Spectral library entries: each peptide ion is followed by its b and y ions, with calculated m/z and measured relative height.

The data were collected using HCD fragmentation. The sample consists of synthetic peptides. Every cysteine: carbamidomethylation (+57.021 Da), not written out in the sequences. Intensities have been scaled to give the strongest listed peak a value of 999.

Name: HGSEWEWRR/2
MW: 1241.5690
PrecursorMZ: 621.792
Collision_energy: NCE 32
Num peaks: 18
175.1190 999 y1
195.0876 629 b2
282.1197 90 b3
411.1623 190 b4
416.7143 90 y5++
517.2994 230 y3
524.7516 120 y7++
534.7360 80 b8++
553.2623 220 y8++
597.2416 80 b5
646.3420 30 y4
726.2842 220 b6
832.4213 150 y5
912.3635 70 b7
961.4639 40 y6
1048.4958 60 y7
1068.4646 250 b8
1105.5173 160 y8

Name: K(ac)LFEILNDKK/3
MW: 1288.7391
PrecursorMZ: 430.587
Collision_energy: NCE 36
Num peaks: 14
138.1075 10 y2++
147.1128 260 y1
275.2078 609 y2
284.1969 999 b2
309.1845 50 y5++
390.2347 130 y3
431.2653 859 b3
504.2776 619 y4
560.3079 380 b4
617.3617 410 y5
673.3920 20 b5
730.4457 170 y6
859.4883 100 y7
1006.5568 20 y8

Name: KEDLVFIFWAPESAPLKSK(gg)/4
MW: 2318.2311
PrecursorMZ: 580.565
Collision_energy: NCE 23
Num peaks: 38
187.0895 10 b3++
261.1557 50 y1
293.1658 20 b5++
343.7134 450 y5++
357.5329 40 y9+++
366.7000 50 b6++
379.2320 20 y6++
423.2420 160 b7++
443.2383 50 y11+++
476.2827 60 y3
486.2558 100 b4
487.2693 30 y8++
492.2611 130 y12+++
496.7762 70 b8++
529.9558 40 y13+++
535.7957 999 y9++
571.3142 450 y10++
578.9786 30 y14+++
585.3243 320 b5
589.3668 40 y4
589.8159 50 b9++
625.3344 30 b10++
664.3539 490 y11++
686.4196 460 y5
732.3926 679 b6
737.8881 569 y12++
738.3821 480 b12++
781.8981 20 b13++
794.4301 150 y13++
844.4887 70 y7
845.4767 559 b7
867.9643 60 y14++
973.5313 20 y8
992.5452 180 b8
1070.5841 230 y9
1141.6212 50 y10
1178.6245 30 b9
1249.6616 70 b10

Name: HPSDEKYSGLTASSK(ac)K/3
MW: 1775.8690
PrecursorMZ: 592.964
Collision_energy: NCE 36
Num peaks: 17
147.1128 170 y1
235.1190 999 b2
317.2183 380 y2
404.2504 300 y3
437.1779 80 b4
491.2824 509 y4
562.3195 480 y5
566.2205 120 b5
663.3672 779 y6
694.3155 110 b6
771.8859 110 y14++
776.4512 110 y7
820.4123 240 y15++
833.4727 350 y8
920.5048 549 y9
1083.5681 280 y10
1211.6631 40 y11

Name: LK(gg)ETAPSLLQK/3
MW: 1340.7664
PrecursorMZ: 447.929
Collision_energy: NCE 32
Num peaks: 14
147.1128 150 y1
275.1714 230 y2
293.6634 30 b4++
343.2158 909 y6++
356.2292 100 b2
388.2554 320 y3
485.2718 120 b3
501.3395 270 y4
586.3195 290 b4
588.3715 689 y5
657.3566 420 b5
685.4243 999 y6
756.4614 40 y7
841.4414 30 b7

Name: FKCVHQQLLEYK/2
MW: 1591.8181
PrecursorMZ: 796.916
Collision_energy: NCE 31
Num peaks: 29
147.1128 310 y1
276.1707 280 b2
310.1761 999 y2
436.2013 320 b3
439.2187 260 y3
464.7265 60 b7++
521.2686 160 b8++
529.7851 100 y8++
535.2697 140 b4
552.3028 200 y4
577.8106 100 b9++
579.3193 20 y9++
642.3319 240 b10++
659.3347 480 y10++
665.3868 140 y5
672.3286 260 b5
723.3821 200 y11++
723.8635 240 b11++
793.4454 150 y6
800.3872 140 b6
921.5040 230 y7
928.4458 110 b7
1041.5299 170 b8
1058.5629 480 y8
1154.6139 190 b9
1157.6313 190 y9
1283.6565 340 b10
1317.6620 280 y10
1446.7198 70 b11

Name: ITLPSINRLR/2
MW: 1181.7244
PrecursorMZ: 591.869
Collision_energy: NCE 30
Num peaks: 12
175.1190 330 y1
215.1390 270 b2
288.2030 60 y2
428.2616 999 y7++
484.8036 430 y8++
535.3275 230 y9++
558.3470 30 y4
758.4631 50 y6
855.5159 529 y7
895.5359 30 b8
968.6000 70 y8
1008.6201 130 b9

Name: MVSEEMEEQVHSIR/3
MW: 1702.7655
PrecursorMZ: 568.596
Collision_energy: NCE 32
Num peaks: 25
175.1190 310 y1
231.1162 589 b2
256.6506 50 y4++
288.2030 150 y2
306.1848 20 y5++
318.1482 90 b3
370.2141 10 y6++
375.2350 669 y3
434.7354 110 y7++
499.2567 150 y8++
512.2939 949 y4
564.7770 350 y9++
576.2334 20 b5
611.3624 410 y5
629.2982 380 y10++
693.8195 160 y11++
737.3356 999 y12++
739.4210 390 y6
786.8698 180 y13++
868.4636 599 y7
997.5061 539 y8
1128.5466 300 y9
1257.5892 170 y10
1386.6318 10 y11
1473.6638 10 y12

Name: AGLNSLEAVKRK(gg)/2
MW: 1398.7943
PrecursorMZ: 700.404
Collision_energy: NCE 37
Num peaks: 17
129.0659 30 b2
242.1499 130 b3
261.1557 270 y1
356.1928 30 b4
417.2568 70 y2
422.7536 30 y6++
479.2956 80 y7++
522.8116 30 y8++
545.3518 180 y3
579.8331 40 y9++
644.4202 190 y4
685.3515 60 b7
715.4573 549 y5
844.4999 999 y6
957.5840 579 y7
1044.6160 170 y8
1158.6589 80 y9

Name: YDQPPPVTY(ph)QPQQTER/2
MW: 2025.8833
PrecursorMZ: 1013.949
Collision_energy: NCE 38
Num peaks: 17
175.1190 180 y1
279.0975 170 b2
405.2092 90 y3
407.1561 110 b3
533.2678 120 y4
601.2617 50 b5
713.8218 170 y11++
758.3792 619 y6
762.3481 999 y12++
810.8745 220 y13++
886.4377 200 y7
1129.4674 180 y8
1230.5150 370 y9
1329.5835 170 y10
1426.6362 539 y11
1523.6890 390 y12
1620.7418 70 y13